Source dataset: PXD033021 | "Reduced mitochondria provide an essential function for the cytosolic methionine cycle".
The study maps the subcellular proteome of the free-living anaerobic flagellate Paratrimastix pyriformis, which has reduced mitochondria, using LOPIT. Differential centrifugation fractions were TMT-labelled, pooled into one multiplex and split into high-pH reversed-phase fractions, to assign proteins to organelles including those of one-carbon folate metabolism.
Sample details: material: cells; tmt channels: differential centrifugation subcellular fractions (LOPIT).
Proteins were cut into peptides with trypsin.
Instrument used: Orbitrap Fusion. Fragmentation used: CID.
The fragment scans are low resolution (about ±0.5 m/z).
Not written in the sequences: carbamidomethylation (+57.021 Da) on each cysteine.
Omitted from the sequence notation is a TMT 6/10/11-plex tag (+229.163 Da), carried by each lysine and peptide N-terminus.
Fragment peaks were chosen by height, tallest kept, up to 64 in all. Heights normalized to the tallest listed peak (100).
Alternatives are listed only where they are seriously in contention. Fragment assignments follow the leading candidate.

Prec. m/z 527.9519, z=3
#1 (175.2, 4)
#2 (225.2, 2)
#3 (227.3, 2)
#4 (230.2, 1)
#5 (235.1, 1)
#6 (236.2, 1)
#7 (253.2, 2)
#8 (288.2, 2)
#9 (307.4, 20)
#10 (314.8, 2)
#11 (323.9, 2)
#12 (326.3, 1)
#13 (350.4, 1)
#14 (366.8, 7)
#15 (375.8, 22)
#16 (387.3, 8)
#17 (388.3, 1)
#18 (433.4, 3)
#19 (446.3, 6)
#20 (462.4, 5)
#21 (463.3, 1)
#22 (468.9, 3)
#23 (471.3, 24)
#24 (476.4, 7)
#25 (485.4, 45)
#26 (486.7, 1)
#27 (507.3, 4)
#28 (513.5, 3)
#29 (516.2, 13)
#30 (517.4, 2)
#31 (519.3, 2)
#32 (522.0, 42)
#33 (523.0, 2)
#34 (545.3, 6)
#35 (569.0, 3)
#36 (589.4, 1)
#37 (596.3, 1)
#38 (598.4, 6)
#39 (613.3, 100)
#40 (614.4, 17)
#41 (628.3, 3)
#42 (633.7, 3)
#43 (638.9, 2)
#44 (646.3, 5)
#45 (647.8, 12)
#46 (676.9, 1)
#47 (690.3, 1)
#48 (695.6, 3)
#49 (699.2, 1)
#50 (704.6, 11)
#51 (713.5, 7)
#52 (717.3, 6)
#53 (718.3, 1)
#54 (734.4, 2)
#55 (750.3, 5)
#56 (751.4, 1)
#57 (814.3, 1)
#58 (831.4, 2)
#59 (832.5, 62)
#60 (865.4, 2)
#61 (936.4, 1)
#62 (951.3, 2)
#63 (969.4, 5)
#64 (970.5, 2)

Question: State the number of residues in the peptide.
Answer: It has 12 residues.

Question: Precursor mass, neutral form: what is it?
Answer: A neutral mass of 1580.834 Da follows from (m/z − 1.00728) × 3.

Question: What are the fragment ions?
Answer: 613.3 -> y5 | 832.5 -> b6 | 485.4 -> b7²⁺ | 522.0 -> parent-H2O³⁺ | 375.8 -> y6²⁺ | 307.4 -> y5²⁺ | 614.4 -> y5 13C | 516.2 -> y4 | 647.8 -> b10²⁺ | 704.6 -> b11²⁺ | 387.3 -> y3 | 598.4 -> b9²⁺ | 717.3 -> b5 | 545.3 -> b3 | 446.3 -> b2 | 646.3 -> b4 | 969.4 -> b7 | 750.3 -> y6 | 175.2 -> y1 | 569.0 -> y10²⁺ | 433.4 -> y7²⁺ | 628.3 -> b4-H2O | 468.9 -> y8²⁺ | 519.3 -> y9²⁺ | 865.4 -> y7 | 288.2 -> y2 | 970.5 -> b7 13C | 388.3 -> y3 13C | 751.4 -> y6 13C | 718.3 -> b5 13C

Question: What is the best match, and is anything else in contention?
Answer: SEVTADHPEVIR
Certainty: firm

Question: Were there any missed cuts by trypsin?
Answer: Zero missed sites.

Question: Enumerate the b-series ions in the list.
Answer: b2, b3, b4, b5, b6, b7, b9, b10 and b11.

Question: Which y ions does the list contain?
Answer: y1, y2, y3, y4, y5, y6, y7, y8, y9 and y10.